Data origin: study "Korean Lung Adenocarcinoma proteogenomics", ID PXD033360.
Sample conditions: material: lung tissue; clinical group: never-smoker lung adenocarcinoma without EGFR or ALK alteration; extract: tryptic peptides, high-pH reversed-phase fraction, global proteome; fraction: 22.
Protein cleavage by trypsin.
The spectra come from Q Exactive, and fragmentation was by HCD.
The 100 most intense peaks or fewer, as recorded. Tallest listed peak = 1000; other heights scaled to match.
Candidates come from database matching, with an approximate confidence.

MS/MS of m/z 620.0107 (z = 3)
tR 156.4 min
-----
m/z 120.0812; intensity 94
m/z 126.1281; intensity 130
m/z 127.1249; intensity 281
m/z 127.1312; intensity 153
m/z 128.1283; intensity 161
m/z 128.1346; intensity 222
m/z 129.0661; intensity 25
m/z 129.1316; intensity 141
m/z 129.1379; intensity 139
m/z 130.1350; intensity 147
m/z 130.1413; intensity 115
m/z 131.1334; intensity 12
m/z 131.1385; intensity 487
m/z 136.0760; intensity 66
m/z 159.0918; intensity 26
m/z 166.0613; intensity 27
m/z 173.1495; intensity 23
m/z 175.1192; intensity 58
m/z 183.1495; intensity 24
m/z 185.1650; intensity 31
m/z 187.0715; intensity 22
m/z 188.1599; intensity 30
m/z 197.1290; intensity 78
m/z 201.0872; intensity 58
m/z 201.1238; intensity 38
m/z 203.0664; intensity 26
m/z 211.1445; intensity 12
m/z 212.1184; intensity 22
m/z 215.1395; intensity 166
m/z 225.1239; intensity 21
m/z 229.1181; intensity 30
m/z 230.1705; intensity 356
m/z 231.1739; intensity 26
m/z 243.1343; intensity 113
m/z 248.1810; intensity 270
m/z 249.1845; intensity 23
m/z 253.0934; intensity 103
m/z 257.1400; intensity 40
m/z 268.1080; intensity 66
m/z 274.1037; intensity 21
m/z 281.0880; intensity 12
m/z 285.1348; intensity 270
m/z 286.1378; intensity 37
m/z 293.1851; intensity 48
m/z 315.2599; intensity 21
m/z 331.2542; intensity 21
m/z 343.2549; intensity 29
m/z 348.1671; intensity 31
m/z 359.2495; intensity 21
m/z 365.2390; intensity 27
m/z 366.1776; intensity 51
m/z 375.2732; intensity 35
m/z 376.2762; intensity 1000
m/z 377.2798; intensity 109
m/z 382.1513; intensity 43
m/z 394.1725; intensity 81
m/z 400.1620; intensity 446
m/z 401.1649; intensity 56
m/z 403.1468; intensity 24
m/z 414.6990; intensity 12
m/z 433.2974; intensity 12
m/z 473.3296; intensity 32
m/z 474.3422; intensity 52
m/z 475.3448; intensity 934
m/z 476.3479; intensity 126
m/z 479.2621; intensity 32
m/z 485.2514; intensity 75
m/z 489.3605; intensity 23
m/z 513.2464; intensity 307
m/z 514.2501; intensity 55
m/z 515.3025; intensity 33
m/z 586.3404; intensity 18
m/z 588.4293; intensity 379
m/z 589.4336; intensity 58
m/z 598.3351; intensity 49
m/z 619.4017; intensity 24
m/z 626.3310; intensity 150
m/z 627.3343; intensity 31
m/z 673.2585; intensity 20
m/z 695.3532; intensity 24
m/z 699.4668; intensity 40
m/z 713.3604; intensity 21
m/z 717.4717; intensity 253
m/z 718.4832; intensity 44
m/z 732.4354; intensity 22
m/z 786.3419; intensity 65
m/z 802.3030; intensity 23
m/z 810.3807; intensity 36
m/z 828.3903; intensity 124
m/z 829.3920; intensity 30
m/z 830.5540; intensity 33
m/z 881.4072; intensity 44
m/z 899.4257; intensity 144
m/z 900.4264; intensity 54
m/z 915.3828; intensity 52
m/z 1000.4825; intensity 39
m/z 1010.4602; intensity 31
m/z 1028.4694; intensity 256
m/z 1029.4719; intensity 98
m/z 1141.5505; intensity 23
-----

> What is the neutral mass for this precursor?
A neutral mass of 1857.010 Da follows from (m/z − 1.00728) × 3.

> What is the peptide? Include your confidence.
FHDIISDAEIEIVK[+229.1629]
Probability correct: 99%

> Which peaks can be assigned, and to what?
376.2762 y_1; 475.3448 y_2; 131.1385 reporter; 400.1620 b_3; 588.4293 y_3; 230.1705 tag ion; 513.2464 b_4; 127.1249 reporter; 285.1348 b_2; 1028.4694 b_9; 717.4717 y_4; 128.1346 reporter; 215.1395 internal EI-CO; 128.1283 reporter; 127.1312 reporter; 626.3310 b_5; 130.1350 reporter; 899.4257 b_8; 129.1316 reporter; 129.1379 reporter; 126.1281 reporter; 476.3479 y_2 M+1; 828.3903 b_7; 130.1413 reporter; 243.1343 internal EI; 377.2798 y_1 M+1; 253.0934 internal HD; 1029.4719 b_9 M+1; 120.0812 immonium F; 485.2514 a_4; 201.0872 internal AE; 589.4336 y_3 M+1; 401.1649 b_3 M+1; 514.2501 b_4 M+1; 900.4264 b_8 M+1; 366.1776 internal HDI; 598.3351 a_5; 382.1513 b_3-H2O; 257.1400 a_2; 699.4668 y_4-H2O; 201.1238 internal IS; 286.1378 b_2 M+1; 810.3807 b_7-H2O; 830.5540 y_5; 479.2621 internal HDII; 627.3343 b_5 M+1; 1010.4602 b_9-H2O; 229.1181 internal DI; 829.3920 b_7 M+1; 203.0664 internal SD; 231.1739 tag ion M+1; 695.3532 b_6-H2O; 403.1468 internal SDAE; 1141.5505 b_10; 187.0715 internal DA; 274.1037 internal SDA; 359.2495 y_1-NH3; 713.3604 b_6; 225.1239 internal EI-H2O; 414.6990 b_7++; 131.1334 reporter

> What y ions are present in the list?
y1, y2, y3, y4 and y5.

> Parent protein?
Prolyl 4-hydroxylase subunit alpha-1 (P4HA1, P13674), residues 340 to 353.

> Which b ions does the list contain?
b2, b3, b4, b5, b6, b7, b8, b9 and b10.